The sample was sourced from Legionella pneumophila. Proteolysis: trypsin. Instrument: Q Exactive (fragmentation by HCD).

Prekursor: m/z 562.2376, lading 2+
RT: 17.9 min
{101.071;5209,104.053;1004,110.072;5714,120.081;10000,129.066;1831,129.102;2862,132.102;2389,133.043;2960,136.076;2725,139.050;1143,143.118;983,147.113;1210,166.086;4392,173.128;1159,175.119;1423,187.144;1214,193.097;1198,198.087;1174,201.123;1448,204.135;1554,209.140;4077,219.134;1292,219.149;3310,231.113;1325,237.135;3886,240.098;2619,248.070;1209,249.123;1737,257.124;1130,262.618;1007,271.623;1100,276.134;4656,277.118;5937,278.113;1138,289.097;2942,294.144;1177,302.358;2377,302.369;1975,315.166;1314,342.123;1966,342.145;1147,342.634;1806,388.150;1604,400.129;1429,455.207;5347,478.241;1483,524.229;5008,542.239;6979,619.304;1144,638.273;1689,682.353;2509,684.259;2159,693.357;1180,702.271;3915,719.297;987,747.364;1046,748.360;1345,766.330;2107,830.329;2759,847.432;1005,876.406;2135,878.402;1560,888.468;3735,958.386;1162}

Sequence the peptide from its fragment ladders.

Neutral mass 1122.461 Da (precursor m/z 562.2376, 2+).

Series: b; read from: N-terminus; start: a proton (1.007):
b? 342.123: +341.116 = a gap of unknown composition
b? 455.207: +113.084 = L/I
b? 542.239: +87.032 = S
b? 702.271: +160.032 = C(+57.02)
b? 830.329: +128.058 = Q
b? 958.386: +128.057 = Q
MH+ minus water minus the last b ion: 147.07 = F

What the steps support is {341.116}LSC(+57.02)QQF; they leave the rest open. L stands for leucine or isoleucine, which have the same mass.

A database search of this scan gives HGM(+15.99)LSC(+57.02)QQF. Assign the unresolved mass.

HGM(+15.99) accounts for the 341.116 gap (calc. 341.116).
The peptide's calculated mass is 1122.459 Da.

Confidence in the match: 0.99
Annotation: imm Q at 101.071, imm M at 104.053, imm H at 110.072, imm F at 120.081, imm C(cam) at 133.043, y1 at 166.086, int LS-CO at 173.128, int LS at 201.123, int SC(+57.02) at 248.070, int QQ at 257.124, b5-H2O 2+ at 262.618, b5 2+ at 271.623, y2-H2O at 276.134, y2-NH3 at 277.118, int C(+57.02)Q at 289.097, y2 at 294.144, b3 at 342.123, b6-H2O 2+ at 342.634, b4 at 455.207, b5-CH4SO at 478.241, b5-H2O at 524.229, b5 at 542.239, b6-CH4SO at 638.273, b6-H2O at 684.259, b6 at 702.271, b7-CH4SO at 766.330, b7 at 830.329, b8 at 958.386